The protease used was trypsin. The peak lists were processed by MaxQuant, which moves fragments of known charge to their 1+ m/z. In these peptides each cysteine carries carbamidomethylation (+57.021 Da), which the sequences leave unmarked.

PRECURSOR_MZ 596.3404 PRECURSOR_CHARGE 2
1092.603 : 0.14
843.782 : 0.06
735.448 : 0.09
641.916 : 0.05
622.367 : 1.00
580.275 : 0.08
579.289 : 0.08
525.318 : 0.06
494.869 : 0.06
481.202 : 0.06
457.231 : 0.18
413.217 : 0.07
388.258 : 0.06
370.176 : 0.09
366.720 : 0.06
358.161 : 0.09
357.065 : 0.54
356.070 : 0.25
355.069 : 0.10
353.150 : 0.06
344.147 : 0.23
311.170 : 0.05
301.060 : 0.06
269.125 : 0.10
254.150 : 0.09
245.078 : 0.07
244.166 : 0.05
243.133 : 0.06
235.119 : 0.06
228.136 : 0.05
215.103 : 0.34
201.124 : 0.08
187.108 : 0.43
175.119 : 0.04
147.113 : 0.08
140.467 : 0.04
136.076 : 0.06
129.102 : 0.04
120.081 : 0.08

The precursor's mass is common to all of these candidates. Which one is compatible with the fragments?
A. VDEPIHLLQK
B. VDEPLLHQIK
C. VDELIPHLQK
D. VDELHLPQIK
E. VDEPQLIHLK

Candidate C.

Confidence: 99%
Peaks accounted for: y1 +K at 147.113 | y3 +LQ at 388.258 | y4 +H at 525.318 | y5 +P at 622.367 | y6 +I at 735.448 | y9 +DEL at 1092.603 | b2 +VD at 215.103 | b3 +E at 344.147 | b4 +L at 457.231 | y1-H2O at 129.102 | a2 at 187.108 | internal-PH at 235.119 | internal-EL at 243.133 | internal-DE at 245.078 | internal-DEL at 358.161